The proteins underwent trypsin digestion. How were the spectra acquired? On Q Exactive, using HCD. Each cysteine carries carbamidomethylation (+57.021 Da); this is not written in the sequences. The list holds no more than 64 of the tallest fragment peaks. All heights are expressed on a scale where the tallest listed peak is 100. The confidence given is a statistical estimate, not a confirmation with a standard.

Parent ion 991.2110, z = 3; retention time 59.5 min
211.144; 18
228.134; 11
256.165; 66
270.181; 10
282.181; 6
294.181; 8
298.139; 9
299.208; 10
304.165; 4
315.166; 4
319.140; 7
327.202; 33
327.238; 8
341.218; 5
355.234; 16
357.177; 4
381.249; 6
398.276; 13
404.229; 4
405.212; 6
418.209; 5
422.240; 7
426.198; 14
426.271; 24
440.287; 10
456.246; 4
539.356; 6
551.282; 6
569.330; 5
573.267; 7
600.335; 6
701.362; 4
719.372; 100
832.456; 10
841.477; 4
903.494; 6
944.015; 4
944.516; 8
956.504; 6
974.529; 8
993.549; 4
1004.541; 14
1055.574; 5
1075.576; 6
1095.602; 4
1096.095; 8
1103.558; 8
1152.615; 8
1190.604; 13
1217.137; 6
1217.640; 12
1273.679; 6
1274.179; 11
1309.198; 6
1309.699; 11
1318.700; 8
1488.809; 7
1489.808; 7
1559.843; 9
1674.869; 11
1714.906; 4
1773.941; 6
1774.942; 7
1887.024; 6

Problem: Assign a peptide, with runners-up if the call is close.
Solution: GVVVAIENGFVLVDAGLKSEAAIPAEQFK (prob. 99%)

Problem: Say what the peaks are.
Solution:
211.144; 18 IP internal
228.134; 11 unknown
256.165; 66 b3+
270.181; 10 VVA internal
282.181; 6 AIP internal
294.181; 8 y2+
298.139; 9 PAE internal
299.208; 10 GLK internal
304.165; 4 GFV internal
315.166; 4 unknown
319.140; 7 NGF internal
327.202; 33 unknown
327.238; 8 a4+
341.218; 5 unknown
355.234; 16 b4+
357.177; 4 IEN internal
381.249; 6 unknown
398.276; 13 a5+
404.229; 4 y3-H2O+
405.212; 6 y3-NH3+
418.209; 5 NGFV internal
422.240; 7 y3+
426.198; 14 PAEQ internal
426.271; 24 b5+
440.287; 10 unknown
456.246; 4 unknown
539.356; 6 b6+
551.282; 6 y4+
569.330; 5 unknown
573.267; 7 PAEQF internal
600.335; 6 unknown
701.362; 4 y6-H2O+
719.372; 100 y6+
832.456; 10 y7+
841.477; 4 unknown
903.494; 6 y8+
944.015; 4 y18++
944.516; 8 y18++ iso1
956.504; 6 unknown
974.529; 8 y9+
993.549; 4 y19++
1004.541; 14 unknown
1055.574; 5 unknown
1075.576; 6 unknown
1095.602; 4 y21++
1096.095; 8 y21++ iso1
1103.558; 8 unknown
1152.615; 8 y22++
1190.604; 13 y11+
1217.137; 6 y23++
1217.640; 12 y23++ iso1
1273.679; 6 y24++
1274.179; 11 y24++ iso1
1309.198; 6 y25++
1309.699; 11 y25++ iso1
1318.700; 8 y12+
1488.809; 7 y14+
1489.808; 7 y14+ iso1
1559.843; 9 y15+
1674.869; 11 y16+
1714.906; 4 unknown
1773.941; 6 y17+
1774.942; 7 y17+ iso1
1887.024; 6 y18+

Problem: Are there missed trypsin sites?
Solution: Missed after K18; count 1.

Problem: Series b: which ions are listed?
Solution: b3, b4, b5 and b6.

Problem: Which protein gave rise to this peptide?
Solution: 30S ribosomal protein S1 (rpsA, B6EIY0), residues 26 to 54.